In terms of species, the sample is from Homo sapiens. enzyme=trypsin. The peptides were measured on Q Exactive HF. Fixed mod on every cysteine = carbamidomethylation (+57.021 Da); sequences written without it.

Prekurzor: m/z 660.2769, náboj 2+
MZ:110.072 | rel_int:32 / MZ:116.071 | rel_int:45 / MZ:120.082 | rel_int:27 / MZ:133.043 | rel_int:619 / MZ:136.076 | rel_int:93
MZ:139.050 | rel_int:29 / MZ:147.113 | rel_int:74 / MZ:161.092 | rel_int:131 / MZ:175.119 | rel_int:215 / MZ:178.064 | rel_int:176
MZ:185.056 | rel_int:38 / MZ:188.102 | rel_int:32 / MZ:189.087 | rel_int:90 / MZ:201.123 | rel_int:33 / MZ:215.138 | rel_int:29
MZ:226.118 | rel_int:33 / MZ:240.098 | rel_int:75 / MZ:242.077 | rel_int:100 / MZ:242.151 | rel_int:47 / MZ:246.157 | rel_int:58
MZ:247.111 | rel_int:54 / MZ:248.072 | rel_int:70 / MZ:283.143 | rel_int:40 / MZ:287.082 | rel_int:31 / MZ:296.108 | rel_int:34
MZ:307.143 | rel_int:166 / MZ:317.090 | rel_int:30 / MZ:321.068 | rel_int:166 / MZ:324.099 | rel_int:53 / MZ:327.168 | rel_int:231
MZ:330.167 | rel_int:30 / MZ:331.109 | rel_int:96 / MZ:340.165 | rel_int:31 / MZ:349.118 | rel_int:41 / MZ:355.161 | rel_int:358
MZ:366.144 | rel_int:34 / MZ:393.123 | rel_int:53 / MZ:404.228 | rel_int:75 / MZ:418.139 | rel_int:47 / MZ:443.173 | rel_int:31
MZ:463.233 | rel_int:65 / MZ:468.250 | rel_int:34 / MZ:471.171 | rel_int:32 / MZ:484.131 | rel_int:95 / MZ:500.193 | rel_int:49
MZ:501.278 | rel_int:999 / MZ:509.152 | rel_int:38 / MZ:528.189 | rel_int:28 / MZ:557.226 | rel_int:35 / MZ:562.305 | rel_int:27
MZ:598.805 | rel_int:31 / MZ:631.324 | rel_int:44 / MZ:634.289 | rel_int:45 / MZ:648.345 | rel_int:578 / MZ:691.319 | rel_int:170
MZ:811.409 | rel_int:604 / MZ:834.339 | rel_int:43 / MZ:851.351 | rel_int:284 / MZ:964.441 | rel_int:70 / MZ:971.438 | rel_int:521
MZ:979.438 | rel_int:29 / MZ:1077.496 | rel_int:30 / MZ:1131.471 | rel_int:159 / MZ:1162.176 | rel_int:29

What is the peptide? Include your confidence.
TSCCYFPSAAR (very high, 99%)

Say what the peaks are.
120.08 = immonium F, 133.04 = immonium C(cam), 136.08 = immonium Y, 161.09 = a(2), 175.12 = y(1), 189.09 = b(2), 246.16 = y(2), 248.07 = internal SC, 296.11 = internal CY-CO, 321.07 = internal CC, 324.10 = internal CY, 327.17 = internal PSAA, 331.11 = b(3)-H2O, 349.12 = b(3), 404.23 = y(4), 471.17 = internal CYF, 484.13 = internal CCY, 501.28 = y(5), 509.15 = b(4), 631.32 = y(6)-NH3, 648.35 = y(6), 811.41 = y(7), 971.44 = y(8), 1131.47 = y(9)

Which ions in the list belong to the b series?
b2, b3 and b4.

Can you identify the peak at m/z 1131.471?
m/z 1131.471: y(9), the last 9 residues (CCYFPSAAR), charge 1+.

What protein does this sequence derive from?
Carboxypeptidase D (CPD, O75976), residues 1182 to 1192.

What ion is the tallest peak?
m/z 501.278 is y(5): the last 5 residues (PSAAR), charge 1+.